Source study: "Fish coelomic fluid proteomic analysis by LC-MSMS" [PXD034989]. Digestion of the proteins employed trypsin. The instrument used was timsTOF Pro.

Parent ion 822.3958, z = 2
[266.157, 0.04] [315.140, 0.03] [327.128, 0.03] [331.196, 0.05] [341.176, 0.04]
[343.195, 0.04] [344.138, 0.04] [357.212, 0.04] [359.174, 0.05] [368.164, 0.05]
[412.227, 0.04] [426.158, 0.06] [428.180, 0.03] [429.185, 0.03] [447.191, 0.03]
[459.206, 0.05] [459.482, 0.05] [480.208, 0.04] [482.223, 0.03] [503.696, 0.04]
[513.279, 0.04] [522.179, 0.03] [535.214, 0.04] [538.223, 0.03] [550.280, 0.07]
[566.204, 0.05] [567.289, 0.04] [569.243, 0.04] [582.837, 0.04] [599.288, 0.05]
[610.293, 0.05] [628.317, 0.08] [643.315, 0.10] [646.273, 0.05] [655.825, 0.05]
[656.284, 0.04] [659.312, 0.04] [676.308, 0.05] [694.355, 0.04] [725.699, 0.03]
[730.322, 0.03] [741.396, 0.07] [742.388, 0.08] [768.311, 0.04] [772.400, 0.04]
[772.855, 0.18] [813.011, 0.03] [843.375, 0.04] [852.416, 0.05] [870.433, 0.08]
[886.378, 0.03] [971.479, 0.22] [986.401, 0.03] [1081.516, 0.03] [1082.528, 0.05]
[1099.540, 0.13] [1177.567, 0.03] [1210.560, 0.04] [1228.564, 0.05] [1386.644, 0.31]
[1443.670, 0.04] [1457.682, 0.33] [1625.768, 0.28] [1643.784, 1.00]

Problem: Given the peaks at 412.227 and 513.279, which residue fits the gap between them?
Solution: Gap: 101.052 | Match: threonine (T) | Residue mass: 101.048

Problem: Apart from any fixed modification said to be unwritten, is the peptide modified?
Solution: No, nothing to report.

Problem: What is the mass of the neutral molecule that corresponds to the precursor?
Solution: 1642.777 Da [(m/z − 1.00728) × 2].

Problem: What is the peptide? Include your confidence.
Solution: VSATGEQTELDTQHK
Conf.: 0.99

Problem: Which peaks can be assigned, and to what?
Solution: p 1643.784 | y13 1457.682 | y12 1386.644 | y8 971.479 | y14^2+ 772.855 | y9 1099.540 | y11^2+ 643.315 | y5 628.317 | y7 870.433 | y6 741.396 | y9^2+ 550.280 | int. TELD 459.206 | y7-H2O 852.416 | y9-NH3 1082.528 | y5-H2O 610.293 | y10 1228.564 | b4-H2O 341.176 | y4 513.279 | b7-NH3 656.284 | y3 412.227 | y10-H2O 1210.560 | y9-H2O 1081.516 | b9-NH3 886.378

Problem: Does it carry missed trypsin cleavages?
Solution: No.

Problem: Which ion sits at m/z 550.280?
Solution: m/z 550.280, ion y9^2+, the last 9 residues (QTELDTQHK), charge 2+.

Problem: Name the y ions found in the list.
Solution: y3, y4, y5, y6, y7, y8, y9, y10, y11, y12, y13 and y14.

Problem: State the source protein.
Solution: Ig-like domain-containing protein (A0A8C7TJW1, Oncorhynchus mykiss), residues 185 to 199; it is shared, with other genes numbering 1.